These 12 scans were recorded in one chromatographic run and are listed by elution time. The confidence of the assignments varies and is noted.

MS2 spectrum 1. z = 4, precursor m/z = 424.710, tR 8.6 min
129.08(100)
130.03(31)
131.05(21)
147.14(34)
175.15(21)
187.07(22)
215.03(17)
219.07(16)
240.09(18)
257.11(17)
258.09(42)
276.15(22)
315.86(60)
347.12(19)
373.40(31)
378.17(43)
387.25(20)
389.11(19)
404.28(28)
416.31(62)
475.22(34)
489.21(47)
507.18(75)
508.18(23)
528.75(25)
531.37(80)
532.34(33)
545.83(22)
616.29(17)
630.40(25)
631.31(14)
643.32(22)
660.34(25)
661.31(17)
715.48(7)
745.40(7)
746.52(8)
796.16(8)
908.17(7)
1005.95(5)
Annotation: 147.14 y1, 378.17 y3, 507.18 y4, 796.16 y7, 276.15 b2, 404.28 b3, 475.22 b4, 643.32 b6, 545.83 b10++, 129.08 y1-H2O, 257.11 y2-H2O, 489.21 y4-H2O, 387.25 b3-NH3, 508.18 y4 isotope
Suggested sequence: KFQAPAKESCVECQK
Match probability: 99%

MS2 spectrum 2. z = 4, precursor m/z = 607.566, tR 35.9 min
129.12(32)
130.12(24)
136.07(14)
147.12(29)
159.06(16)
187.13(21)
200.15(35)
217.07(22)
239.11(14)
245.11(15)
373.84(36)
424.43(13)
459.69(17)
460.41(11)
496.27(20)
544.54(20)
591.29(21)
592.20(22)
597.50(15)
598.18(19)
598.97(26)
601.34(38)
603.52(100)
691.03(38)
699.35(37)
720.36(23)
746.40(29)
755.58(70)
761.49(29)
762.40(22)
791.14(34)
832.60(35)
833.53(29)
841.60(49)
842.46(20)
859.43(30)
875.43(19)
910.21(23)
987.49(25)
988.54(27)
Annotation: 147.12 y1, 496.27 y3, 746.40 y5, 373.84 y5++, 424.43 y6++, 459.69 y7++, 691.03 b12++, 755.58 b13++, 791.14 b14++, 841.60 b15++, 910.21 b16++, 699.35 b18+++, 591.29 y4-H2O, 239.11 b2-NH3, 832.60 b15-H2O++, 136.07 immonium Y, 159.06 immonium W
Suggested sequence: VRPLNSREEELGEATHIYWK
Match probability: 90%

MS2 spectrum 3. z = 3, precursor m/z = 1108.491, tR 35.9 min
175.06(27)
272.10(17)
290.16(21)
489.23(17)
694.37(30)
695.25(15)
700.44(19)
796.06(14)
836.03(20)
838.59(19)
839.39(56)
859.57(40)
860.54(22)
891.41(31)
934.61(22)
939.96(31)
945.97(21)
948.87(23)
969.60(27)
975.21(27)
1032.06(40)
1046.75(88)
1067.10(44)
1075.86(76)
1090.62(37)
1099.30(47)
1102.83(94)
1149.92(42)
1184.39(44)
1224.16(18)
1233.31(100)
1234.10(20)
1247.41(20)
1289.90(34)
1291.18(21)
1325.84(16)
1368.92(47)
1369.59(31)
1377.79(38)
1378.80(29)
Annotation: 175.06 y1, 290.16 y2, 891.41 y16++, 948.87 y17++, 1233.31 y22++, 1289.90 y23++, 1368.92 y25++, 945.97 y26+++, 1032.06 y28+++, 1075.86 y29+++, 489.23 b4, 859.57 b8, 1184.39 b11, 272.10 y2-H2O, 1224.16 y22-H2O++, 1102.83 prec-H2O+++, 860.54 b8 isotope
Suggested sequence: VMEEVSAIHTSQDDRSSASTTEFHCVADDR
Match probability: 90%

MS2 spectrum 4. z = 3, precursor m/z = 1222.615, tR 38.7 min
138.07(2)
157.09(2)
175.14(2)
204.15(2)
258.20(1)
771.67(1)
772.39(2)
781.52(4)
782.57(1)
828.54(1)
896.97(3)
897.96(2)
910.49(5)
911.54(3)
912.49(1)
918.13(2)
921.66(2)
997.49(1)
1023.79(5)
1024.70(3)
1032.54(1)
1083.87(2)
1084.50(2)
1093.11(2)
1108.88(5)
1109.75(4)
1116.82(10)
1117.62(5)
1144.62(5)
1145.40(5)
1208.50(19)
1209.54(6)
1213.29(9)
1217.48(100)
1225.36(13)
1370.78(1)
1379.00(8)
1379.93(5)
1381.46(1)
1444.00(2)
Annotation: 175.14 y1, 781.52 b7, 910.49 b8, 1144.62 b10, 1108.88 b20++, 1116.82 a10, 782.57 b7 isotope, 911.54 b8 isotope
Suggested sequence: RTPLPSEEPHQASLSSTLQRPSSLSSQQSWSTR
Match probability: 60%

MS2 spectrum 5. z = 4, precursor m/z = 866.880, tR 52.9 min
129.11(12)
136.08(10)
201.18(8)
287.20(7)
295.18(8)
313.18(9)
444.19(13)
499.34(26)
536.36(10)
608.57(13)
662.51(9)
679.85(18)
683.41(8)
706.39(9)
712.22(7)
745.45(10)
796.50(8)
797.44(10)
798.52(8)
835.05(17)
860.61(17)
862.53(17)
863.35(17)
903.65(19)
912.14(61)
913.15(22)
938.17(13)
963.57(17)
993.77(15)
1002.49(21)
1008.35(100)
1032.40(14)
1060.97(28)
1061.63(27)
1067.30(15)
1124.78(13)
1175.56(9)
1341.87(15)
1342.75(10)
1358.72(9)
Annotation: 706.39 y7, 963.57 y10, 1175.56 y12, 863.35 y17++, 912.14 y18++, 608.57 y18+++, 993.77 y19++, 1067.30 y20++, 1124.78 y21++, 444.19 b4, 796.50 b21+++, 835.05 b22+++, 129.11 y1-H2O, 797.44 y16-H2O++, 201.18 a2, 862.53 prec-H2O++++, 136.08 immonium Y
Suggested sequence: MPSQPLTDSMEDFYPNKNHGPDSGIGSDNGEK
Match probability: 90%

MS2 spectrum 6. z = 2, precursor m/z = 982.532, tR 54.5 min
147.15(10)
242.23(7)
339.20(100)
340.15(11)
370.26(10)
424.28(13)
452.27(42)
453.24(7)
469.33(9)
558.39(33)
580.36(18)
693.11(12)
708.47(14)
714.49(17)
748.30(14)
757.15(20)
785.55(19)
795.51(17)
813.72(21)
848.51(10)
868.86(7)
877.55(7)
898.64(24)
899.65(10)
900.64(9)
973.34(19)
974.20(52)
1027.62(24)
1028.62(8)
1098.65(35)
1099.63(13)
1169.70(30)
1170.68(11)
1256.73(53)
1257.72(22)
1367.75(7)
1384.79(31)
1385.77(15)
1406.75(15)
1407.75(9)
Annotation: 147.15 y1, 558.39 y6, 785.55 y8, 898.64 y9, 1027.62 y10, 1098.65 y11, 1406.75 b13, 848.51 b8-H2O, 973.34 prec-H2O++, 899.65 y9 isotope, 1028.62 y10 isotope, 1099.63 y11 isotope, 1407.75 b13 isotope
Suggested sequence: PVQMQQPGAELVKPGASVK
Match probability: 90%

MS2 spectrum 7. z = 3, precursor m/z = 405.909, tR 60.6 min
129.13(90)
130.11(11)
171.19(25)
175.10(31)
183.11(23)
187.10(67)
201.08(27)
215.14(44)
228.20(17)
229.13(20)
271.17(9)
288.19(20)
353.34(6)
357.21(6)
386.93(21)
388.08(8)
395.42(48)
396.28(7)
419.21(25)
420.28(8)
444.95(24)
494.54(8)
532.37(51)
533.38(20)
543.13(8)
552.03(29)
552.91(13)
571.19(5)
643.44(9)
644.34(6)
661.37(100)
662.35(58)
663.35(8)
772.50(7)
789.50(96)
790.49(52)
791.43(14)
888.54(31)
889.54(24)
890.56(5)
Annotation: 175.10 y1, 288.19 y2, 419.21 y3, 532.37 y4, 661.37 y5, 789.50 y6, 395.42 y6++, 888.54 y7, 444.95 y7++, 494.54 y8++, 552.03 y9++, 229.13 b2, 271.17 y2-NH3, 772.50 y6-NH3, 420.28 y3 isotope, 533.38 y4 isotope, 790.49 y6 isotope
Suggested sequence: LDVVKELMLR
Match probability: 99%

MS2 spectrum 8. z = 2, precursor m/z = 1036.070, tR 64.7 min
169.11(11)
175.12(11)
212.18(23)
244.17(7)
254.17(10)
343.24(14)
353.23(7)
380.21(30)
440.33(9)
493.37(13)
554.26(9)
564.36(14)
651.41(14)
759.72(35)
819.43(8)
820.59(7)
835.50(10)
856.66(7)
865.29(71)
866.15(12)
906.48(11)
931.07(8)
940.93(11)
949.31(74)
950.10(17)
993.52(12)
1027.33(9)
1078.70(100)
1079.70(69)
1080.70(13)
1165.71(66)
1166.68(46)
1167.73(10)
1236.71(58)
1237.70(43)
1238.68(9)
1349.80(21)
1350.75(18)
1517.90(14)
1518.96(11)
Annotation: 1078.70 y10, 1165.71 y11, 1236.71 y12, 1349.80 y13, 1517.90 y15, 759.72 y15++, 865.29 y17++, 949.31 y19++, 343.24 b4, 440.33 b5, 554.26 b6, 651.41 b7, 835.50 b9, 906.48 b10, 993.52 b11, 254.17 b3-H2O, 244.17 a3, 175.12 b2 or y1, 1027.33 prec-H2O++, 1079.70 y10 isotope, 1166.68 y11 isotope, 1237.70 y12 isotope, 1350.75 y13 isotope, 1518.96 y15 isotope
Suggested sequence: SSPAPNPALASPGPAQLQLVR
Match probability: 90%

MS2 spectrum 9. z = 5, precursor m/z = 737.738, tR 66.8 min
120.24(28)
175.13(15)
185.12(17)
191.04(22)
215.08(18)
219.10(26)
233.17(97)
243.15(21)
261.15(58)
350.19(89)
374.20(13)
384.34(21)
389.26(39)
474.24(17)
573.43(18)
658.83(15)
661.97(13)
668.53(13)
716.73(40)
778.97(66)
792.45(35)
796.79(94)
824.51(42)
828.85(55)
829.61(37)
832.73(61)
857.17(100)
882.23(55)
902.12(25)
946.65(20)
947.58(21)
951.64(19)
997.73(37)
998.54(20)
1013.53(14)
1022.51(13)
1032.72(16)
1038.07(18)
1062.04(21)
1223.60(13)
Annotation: 175.13 y1, 474.24 y4, 573.43 y5, 384.34 y7++, 882.23 y8, 1013.53 y9, 658.83 y12++, 261.15 b2, 374.20 b3, 857.17 b23+++, 243.15 b2-H2O, 233.17 a2, 1038.07 y28+++ or b28+++
Suggested sequence: FLLEAGADQEHKTDEMHTALMEACMDGHVEVAR
Match probability: 90%

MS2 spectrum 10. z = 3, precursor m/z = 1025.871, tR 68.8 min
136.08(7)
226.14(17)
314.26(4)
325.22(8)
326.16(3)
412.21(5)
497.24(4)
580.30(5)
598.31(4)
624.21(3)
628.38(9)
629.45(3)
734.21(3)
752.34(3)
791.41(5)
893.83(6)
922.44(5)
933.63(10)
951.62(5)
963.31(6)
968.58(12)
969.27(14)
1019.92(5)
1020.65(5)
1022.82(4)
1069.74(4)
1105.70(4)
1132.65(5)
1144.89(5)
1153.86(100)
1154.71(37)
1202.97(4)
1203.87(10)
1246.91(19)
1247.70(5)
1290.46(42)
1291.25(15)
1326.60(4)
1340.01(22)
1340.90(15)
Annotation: 969.27 y18++, 1069.74 y20++, 1153.86 y22++, 1246.91 y24++, 1290.46 y25++, 1340.01 y26++, 968.58 y28+++, 497.24 b5, 752.34 b8-H2O, 1019.92 prec-H2O+++
Suggested sequence: ATPQVSSVPAAEEDVTEIATVPGVPTRTPR
Match probability: 60%

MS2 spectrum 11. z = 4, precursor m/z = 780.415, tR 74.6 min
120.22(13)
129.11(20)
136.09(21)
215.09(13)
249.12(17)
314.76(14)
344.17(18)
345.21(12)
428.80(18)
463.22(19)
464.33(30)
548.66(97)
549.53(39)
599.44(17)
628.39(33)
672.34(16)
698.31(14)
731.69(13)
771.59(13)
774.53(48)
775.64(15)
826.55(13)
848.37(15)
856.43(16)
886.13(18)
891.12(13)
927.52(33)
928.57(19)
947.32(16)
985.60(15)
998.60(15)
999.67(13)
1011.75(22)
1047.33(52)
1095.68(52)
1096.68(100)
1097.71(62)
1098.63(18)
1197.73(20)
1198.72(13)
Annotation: 826.55 y14++, 947.32 y16++, 1011.75 y17++, 1047.33 y18++, 1096.68 y19++, 731.69 y19+++, 136.09 b2++, 672.34 b6, 856.43 b8, 428.80 b8++, 927.52 b9, 464.33 b9++, 129.11 y1-H2O, 998.60 a10, 928.57 b9 isotope
Suggested sequence: LREADSIAAVAELQQHIAELEIQKEEGK
Match probability: 90%

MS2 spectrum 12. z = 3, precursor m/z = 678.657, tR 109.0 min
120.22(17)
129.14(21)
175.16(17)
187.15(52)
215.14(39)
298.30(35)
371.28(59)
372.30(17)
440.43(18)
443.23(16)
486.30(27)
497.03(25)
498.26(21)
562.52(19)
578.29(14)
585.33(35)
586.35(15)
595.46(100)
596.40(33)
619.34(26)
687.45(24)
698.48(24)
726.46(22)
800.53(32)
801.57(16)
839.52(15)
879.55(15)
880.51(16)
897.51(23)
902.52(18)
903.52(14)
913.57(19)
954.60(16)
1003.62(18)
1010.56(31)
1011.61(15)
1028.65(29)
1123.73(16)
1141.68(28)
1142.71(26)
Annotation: 175.16 y1, 595.46 y5, 298.30 y5++, 726.46 y6, 839.52 y7, 954.60 y8, 578.29 y5-NH3, 120.22 immonium F, 596.40 y5 isotope
Suggested sequence: SEMDNPQMFDLMPPLLR
Match probability: 90%

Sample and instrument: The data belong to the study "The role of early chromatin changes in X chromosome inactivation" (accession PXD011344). In terms of species, the sample is from Mus musculus. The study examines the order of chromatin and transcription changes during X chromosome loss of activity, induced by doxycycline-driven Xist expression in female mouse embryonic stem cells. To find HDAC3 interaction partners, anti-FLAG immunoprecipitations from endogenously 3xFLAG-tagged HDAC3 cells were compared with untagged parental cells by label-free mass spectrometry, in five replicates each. Sample details: strain: TX1072 female embryonic stem cell line or derived clone; material: embryonic stem cell nuclear extract; extract: anti-FLAG immunoprecipitation, on-bead digest. Proteolytic enzyme: trypsin. Instrument: Orbitrap Fusion, HCD. Fragment masses are of low resolution, good to about 0.5 m/z.